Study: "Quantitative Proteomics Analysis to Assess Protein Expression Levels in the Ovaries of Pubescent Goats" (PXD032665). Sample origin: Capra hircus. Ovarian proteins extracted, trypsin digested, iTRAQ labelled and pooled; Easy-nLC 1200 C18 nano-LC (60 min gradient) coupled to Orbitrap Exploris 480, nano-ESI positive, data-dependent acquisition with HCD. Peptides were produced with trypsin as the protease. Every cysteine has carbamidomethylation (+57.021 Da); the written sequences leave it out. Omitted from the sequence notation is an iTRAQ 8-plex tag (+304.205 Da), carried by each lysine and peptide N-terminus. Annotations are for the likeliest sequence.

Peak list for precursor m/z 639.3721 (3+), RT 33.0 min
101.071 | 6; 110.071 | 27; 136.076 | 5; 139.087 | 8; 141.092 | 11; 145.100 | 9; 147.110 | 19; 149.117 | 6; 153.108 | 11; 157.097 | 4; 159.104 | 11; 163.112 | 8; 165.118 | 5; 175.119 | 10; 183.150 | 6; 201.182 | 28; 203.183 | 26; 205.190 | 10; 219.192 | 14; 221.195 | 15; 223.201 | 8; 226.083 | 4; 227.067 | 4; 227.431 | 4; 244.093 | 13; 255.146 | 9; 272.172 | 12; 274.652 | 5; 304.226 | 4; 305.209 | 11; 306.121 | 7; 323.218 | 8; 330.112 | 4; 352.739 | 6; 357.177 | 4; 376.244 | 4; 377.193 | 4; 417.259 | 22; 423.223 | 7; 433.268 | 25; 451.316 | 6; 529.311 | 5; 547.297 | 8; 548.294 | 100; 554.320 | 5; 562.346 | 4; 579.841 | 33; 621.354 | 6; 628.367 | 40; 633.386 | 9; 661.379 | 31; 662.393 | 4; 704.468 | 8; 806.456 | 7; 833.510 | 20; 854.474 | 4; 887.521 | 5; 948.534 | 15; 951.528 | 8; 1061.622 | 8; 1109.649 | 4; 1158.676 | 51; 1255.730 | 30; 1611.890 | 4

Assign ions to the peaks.
y1	175.119
y2	272.172
y3	704.468
y3++	352.739
y4	833.510
y4++	417.259
y5	948.534
y6	1061.622
y7	1158.676
y7++	579.841
y8	1255.730
y8++	628.367
b1	433.268
b2	548.294
b3	661.379
y2-NH3	255.146
a3	633.386
int DLPP	423.223
int EK	562.346
Q immonium	101.071
cleaved tag	305.209

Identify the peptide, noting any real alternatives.
QDLPPLDEKPR
Estimated confidence: very strong, 99%
Other possibilities: none